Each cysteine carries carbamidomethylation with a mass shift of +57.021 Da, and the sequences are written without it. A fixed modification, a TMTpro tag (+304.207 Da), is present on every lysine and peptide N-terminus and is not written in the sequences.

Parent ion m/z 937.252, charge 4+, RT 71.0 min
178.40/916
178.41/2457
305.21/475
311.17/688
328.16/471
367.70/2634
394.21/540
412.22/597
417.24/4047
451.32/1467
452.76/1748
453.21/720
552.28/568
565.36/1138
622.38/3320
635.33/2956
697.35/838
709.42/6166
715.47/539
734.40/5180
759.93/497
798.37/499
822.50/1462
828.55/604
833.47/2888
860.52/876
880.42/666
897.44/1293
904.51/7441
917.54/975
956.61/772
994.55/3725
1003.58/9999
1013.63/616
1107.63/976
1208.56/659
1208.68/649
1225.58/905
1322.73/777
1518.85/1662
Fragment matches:
* 451.32 = y1
* 565.36 = y2
* 622.38 = y3
* 709.42 = y4
* 822.50 = y5
* 994.55 = y7
* 1107.63 = y8
* 1208.68 = y9
* 1322.73 = y10
* 1518.85 = y12
* 759.93 = y12++
* 635.33 = b3
* 734.40 = b4
* 833.47 = b5
* 904.51 = b6
* 1003.58 = b7
* 311.17 = internal-PVN
* 328.16 = internal-VNN
* 412.22 = internal-VPTN
* 305.21 = cleaved tag
Proposed peptides:
1. SNEVVAVPTNGTVNNVAQEPVNTLGDISGNK - 0.99
Modifications: only the fixed ones
Elemental formula: C147[13C]14H267N41[15N]4O56
Calculated monoisotopic mass: 3744.9779 Da
Intensity explained: 70%
Measured neutral mass: 3744.979 Da

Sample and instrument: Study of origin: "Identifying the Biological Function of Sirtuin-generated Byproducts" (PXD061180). The sample analysed here came from Homo sapiens. Conditions of this sample: strain: HCT116; material: cell lysate; extract: soluble fraction after 48-58 °C heat gradient; multiplexed treatments: water control, O-acetyl-ADP-ribose, ADP-ribose, nicotinamide, NAD, AMP (1 mM each). Protein digestion was performed with trypsin. MS2 spectra: HCD, acquired on Orbitrap Fusion Lumos.